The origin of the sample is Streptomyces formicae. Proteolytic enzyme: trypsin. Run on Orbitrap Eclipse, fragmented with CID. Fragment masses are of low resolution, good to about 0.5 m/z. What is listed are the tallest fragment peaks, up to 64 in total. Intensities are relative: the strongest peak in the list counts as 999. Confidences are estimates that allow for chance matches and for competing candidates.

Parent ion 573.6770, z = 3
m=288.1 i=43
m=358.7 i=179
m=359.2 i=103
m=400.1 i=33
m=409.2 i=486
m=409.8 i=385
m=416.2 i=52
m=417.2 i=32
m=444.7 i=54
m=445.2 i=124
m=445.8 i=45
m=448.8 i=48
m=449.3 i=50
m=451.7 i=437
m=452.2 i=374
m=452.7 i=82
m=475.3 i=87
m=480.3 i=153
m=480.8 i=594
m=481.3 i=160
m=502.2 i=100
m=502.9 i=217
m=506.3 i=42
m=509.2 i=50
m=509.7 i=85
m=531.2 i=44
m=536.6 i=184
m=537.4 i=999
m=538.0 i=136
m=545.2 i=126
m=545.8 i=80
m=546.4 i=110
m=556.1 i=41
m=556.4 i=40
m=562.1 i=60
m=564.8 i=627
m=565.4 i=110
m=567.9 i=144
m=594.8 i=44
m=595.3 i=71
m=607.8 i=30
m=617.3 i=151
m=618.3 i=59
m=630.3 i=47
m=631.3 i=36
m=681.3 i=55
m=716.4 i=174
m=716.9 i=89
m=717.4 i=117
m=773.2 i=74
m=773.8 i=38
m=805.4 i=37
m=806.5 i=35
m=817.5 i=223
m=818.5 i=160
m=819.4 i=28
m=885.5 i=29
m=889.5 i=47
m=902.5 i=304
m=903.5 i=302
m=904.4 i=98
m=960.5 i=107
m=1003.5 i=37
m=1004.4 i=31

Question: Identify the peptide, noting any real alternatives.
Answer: (tmtpro)-VAAAVTPGELFALR (confidence 0.99)

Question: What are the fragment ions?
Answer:
288.1 → y2
359.2 → y3
506.3 → y4
805.4 → y7
902.5 → y8
451.7 → y8²⁺
1003.5 → y9
502.2 → y9²⁺
475.3 → b2
617.3 → b4
358.7 → b5²⁺
817.5 → b6
409.2 → b6²⁺
716.4 → b5 or b12²⁺
567.9 → precursor-H2O³⁺
618.3 → b4 M+1

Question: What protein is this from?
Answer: Peptidase M14 domain-containing protein (KY5_2482, A0A291Q6T9), residues 656 to 669.